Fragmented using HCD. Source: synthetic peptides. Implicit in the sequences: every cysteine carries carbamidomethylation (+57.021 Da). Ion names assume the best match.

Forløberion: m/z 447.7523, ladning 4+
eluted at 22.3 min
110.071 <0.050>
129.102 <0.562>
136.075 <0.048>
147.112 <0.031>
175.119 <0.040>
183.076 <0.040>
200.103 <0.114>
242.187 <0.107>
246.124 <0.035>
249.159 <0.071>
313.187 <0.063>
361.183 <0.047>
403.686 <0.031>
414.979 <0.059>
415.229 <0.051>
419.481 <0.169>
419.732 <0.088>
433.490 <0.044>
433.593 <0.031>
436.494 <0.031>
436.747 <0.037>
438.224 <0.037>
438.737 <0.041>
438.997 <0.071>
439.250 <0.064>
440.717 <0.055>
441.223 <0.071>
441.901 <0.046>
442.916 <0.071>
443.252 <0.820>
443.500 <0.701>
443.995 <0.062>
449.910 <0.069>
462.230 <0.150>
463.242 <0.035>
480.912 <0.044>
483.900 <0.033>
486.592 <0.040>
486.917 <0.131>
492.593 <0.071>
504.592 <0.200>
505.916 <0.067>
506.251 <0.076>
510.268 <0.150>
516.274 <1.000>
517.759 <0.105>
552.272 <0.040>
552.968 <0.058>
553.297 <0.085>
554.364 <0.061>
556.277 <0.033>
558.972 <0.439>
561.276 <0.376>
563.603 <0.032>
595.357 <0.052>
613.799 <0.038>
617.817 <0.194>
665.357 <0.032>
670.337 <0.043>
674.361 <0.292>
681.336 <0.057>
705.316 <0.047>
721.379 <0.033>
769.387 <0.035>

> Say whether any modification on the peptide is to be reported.
None to report.

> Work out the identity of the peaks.
175.12: y1 +R | 361.18: y3 +GE | 462.23: y4 +T | 769.39: y7 +GLH | 517.76: y9^2 +HQ | 561.28: y10^2 +S | 617.82: y11^2 +L | 674.36: y12^2 +L | 449.91: y12^3 | 492.59: y13^3 +Q | 516.27: y14^3 +A | 558.97: y15^3 +K | 419.48: y15^4 | 242.19: b2 +LK | 554.36: b5 +AQL | 595.36: b11^2 | 440.72: y8-NH3^2 | 552.27: y10-H2O^2 | 665.36: y12-H2O^2 | 443.25: prec-H2O^4 | 443.50: prec-NH3^4 | 200.10: int(AQ) | 313.19: int(AQL) | 110.07: immonium H | 419.73: y15^4 isotope

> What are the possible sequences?
LKAQLLSHQGLHTGER
Certainty: 99%